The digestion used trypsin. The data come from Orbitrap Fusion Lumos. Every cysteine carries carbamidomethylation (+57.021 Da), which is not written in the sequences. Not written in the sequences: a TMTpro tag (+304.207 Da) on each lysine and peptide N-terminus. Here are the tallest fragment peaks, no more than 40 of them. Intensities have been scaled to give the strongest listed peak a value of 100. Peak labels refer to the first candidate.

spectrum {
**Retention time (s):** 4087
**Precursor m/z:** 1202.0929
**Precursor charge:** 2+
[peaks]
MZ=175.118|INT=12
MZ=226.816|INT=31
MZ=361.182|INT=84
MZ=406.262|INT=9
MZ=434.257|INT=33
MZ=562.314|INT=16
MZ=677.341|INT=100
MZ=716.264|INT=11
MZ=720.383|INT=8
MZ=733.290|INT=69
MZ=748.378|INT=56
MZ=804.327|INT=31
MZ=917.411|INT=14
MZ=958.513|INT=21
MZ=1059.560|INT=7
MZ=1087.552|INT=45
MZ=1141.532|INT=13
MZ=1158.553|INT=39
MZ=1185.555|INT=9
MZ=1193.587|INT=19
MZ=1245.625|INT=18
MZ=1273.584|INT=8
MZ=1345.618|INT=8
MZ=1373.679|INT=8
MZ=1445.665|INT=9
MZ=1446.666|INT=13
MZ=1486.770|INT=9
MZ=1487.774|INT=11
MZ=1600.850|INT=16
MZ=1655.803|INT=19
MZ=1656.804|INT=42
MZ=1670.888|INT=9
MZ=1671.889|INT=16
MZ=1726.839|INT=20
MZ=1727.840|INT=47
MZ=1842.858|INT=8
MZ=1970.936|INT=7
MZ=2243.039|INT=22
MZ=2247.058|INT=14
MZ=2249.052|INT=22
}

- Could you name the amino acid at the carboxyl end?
  R = arginine.

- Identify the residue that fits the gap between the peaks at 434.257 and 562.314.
  The gap is 128.057, which matches glutamine (Q), residue mass 128.059.

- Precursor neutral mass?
  Result 2402.171 Da; calc: (m/z − 1.00728) × 2.

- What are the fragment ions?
  175.118 [y(1) +R], 361.182 [y(3) +GE], 733.290 [y(6) +PCD], 804.327 [y(7) +A], 917.411 [y(8) +L], 1158.553 [y(10) +QL], 1273.584 [y(11) +D], 1445.665 [y(13) +TA], 1655.803 [y(15) +PI], 1726.839 [y(16) +A], 434.257 [b(1) +E], 562.314 [b(2) +Q], 677.341 [b(3) +D], 748.378 [b(4) +A], 958.513 [b(6) +PI], 1059.560 [b(7) +T], 1245.625 [b(9) +AD], 1373.679 [b(10) +Q], 1486.770 [b(11) +L], 1670.888 [b(13) +LA], 716.264 [y(6)-NH3], 1141.532 [y(10)-NH3], 406.262 [a(1)], 720.383 [a(4)], 1193.587 [precursor-NH3(2+)], 1446.666 [y(13) isotope], 1487.774 [b(11) isotope], 1671.889 [b(13) isotope]

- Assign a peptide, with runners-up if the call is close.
  EQDAPITADQLLAPCDGER
Estimated confidence: firm, 99%